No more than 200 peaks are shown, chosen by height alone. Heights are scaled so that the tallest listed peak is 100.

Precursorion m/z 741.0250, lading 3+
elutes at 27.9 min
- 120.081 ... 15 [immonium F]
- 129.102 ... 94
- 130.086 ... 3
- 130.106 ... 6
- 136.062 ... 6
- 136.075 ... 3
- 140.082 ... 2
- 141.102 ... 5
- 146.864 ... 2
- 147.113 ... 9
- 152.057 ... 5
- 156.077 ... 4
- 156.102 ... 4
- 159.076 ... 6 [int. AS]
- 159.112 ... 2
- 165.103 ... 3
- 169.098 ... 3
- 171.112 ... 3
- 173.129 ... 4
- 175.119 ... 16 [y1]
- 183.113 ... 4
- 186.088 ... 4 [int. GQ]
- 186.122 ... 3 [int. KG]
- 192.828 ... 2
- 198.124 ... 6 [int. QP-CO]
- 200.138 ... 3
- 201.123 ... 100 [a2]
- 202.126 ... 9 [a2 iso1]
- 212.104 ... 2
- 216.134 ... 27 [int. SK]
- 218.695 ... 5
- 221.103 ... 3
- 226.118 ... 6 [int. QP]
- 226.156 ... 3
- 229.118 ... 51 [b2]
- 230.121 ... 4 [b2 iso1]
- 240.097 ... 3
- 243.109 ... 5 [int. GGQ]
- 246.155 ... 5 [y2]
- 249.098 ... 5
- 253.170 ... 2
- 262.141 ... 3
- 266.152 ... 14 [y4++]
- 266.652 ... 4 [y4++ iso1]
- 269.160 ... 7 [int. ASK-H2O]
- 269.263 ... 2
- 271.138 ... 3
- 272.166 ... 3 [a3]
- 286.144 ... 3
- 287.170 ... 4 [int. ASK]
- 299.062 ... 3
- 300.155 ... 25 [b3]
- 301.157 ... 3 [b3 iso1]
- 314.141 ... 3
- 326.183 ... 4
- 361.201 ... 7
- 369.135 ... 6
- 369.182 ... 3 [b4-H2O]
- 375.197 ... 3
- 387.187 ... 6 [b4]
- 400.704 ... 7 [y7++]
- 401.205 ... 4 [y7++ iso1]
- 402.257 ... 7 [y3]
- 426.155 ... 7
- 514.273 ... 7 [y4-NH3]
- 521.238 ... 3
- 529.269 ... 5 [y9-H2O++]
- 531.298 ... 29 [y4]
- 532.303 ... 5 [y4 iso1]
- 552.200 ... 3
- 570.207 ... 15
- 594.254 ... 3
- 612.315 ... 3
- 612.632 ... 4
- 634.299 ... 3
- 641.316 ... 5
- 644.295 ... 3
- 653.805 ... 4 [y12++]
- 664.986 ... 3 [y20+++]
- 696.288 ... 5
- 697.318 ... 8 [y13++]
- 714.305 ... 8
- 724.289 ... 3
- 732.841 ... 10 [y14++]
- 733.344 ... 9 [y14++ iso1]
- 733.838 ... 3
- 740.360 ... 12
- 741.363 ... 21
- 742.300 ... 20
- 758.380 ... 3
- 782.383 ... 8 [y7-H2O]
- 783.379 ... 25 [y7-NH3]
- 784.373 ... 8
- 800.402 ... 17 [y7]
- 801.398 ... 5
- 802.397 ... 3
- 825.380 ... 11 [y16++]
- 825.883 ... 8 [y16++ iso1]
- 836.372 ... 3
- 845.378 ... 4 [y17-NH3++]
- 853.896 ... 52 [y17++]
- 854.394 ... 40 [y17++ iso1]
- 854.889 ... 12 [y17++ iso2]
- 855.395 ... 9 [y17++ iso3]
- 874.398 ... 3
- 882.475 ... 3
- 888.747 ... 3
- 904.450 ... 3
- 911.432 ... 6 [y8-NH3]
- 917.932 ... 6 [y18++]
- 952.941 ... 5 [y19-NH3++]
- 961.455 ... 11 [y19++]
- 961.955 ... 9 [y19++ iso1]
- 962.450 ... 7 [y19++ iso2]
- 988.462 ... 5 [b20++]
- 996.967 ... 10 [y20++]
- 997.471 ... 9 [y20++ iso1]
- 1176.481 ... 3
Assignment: DIASKGGQASSGSFQPGDERAR
Certainty: confident, 99%
Close rivals: none found
Chemical formula: C90H145N31O35
Precursor mass error: +0.6 ppm
Matched intensity: 64%
Bond coverage: 13 of 21
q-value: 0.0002
Observed mass: 2220.053 Da
Residues whose order the peaks leave open: D1-I2, G7-Q8, S11-Q15, P16-D18

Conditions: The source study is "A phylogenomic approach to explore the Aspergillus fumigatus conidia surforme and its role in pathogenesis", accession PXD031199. Experimental condition: material: conidial surface peptides (trypsin shaving); medium: potato dextrose agar. Enzyme: trypsin. Spectrometer: Q Exactive HF.